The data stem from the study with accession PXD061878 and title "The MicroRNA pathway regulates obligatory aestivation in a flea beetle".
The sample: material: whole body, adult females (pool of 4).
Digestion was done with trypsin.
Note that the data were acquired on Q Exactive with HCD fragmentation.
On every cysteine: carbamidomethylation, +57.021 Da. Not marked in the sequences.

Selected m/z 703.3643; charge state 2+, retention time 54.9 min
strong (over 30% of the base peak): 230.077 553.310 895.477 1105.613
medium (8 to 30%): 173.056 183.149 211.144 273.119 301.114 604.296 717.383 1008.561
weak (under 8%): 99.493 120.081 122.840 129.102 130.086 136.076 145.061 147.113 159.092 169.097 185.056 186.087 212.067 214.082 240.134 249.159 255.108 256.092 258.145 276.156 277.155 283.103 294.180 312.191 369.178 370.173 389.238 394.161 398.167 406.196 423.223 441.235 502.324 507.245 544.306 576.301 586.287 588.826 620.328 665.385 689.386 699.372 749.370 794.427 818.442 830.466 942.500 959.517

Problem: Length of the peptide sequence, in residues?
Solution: 13 amino acid residues.

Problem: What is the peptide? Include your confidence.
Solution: DGGAPITEYIIEK (confidence 0.99)

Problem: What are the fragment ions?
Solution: y1-H2O+ at 129.102 | y1-NH3+ at 130.086 | imm Y at 136.076 | a2+ at 145.061 | y1+ at 147.113 | int AP at 169.097 | b2+ at 173.056 | int PI-CO at 183.149 | int GGA at 186.087 | int PI at 211.144 | b3-H2O+ at 212.067 | b3+ at 230.077 | int YI-CO at 249.159 | y2-H2O+ at 258.145 | a4+ at 273.119 | y2+ at 276.156 | int YI at 277.155 | b4-H2O+ at 283.103 | int PIT-H2O at 294.180 | b4+ at 301.114 | int PIT at 312.191 | a5+ at 370.173 | y3+ at 389.238 | int TEY at 394.161 | b5+ at 398.167 | int EYI at 406.196 | int PITE at 441.235 | y4+ at 502.324 | int ITEY at 507.245 | y9-H2O++ at 544.306 | y9++ at 553.310 | y10++ at 588.826 | int PITEY at 604.296 | y5+ at 665.385 | int PITEYI at 717.383 | y6+ at 794.427 | y7+ at 895.477 | y8+ at 1008.561 | y9+ at 1105.613